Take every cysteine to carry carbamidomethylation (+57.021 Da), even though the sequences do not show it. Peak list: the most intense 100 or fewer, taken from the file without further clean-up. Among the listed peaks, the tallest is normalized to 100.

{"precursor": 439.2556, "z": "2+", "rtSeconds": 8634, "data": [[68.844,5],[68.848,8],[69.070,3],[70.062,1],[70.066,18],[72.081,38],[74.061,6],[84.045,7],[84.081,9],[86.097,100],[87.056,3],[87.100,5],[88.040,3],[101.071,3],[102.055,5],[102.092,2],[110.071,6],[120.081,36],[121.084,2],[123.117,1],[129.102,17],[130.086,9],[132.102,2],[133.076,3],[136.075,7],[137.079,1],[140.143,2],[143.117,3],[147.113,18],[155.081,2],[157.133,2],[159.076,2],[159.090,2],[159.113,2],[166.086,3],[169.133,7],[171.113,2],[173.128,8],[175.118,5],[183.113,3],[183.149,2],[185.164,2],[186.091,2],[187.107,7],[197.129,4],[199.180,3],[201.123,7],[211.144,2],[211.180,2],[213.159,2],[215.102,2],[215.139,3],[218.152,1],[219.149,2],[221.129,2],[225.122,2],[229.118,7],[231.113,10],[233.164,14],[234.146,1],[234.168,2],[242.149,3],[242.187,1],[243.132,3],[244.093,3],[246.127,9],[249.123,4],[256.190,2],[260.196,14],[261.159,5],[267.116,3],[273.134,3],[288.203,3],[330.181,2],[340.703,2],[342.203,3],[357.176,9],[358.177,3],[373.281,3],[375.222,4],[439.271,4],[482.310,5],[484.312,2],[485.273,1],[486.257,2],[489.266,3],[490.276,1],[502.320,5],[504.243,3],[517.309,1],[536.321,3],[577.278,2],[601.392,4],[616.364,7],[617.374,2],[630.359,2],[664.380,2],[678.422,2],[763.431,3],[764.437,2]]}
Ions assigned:
147.11 y1
260.20 y2
373.28 y3
502.32 y4
601.39 y5
129.10 y1-18
130.09 y1-17
242.19 y2-18
484.31 y4-18
102.06 a1
249.12 a2
201.12 int VE-28
215.14 int EI-28
225.12 int EI-18
229.12 int VE
243.13 int EI
342.20 int VEI
489.27 int FVEI
72.08 immonium V
84.05 immonium E-18
84.08 immonium K-17
86.10 immonium L/I
120.08 immonium F
87.10 immonium L/I M+1
121.08 immonium F M+1
Sequence: EFVEIIK
Conf.: 0.99
Formula: C42H68N8O12
Calculated monoisotopic mass: 876.4957 Da
Intensity explained: 54%
Cleavages seen: 5 of 6
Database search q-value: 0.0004
Taxon: Danio rerio
Precursor neutral mass: 876.497 Da
Order not shown by the fragments: E1-F2

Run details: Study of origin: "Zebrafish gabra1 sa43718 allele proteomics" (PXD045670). Source species: Danio rerio. Sample details: material: whole brain homogenate. The protease here was trypsin. The instrument was Q Exactive.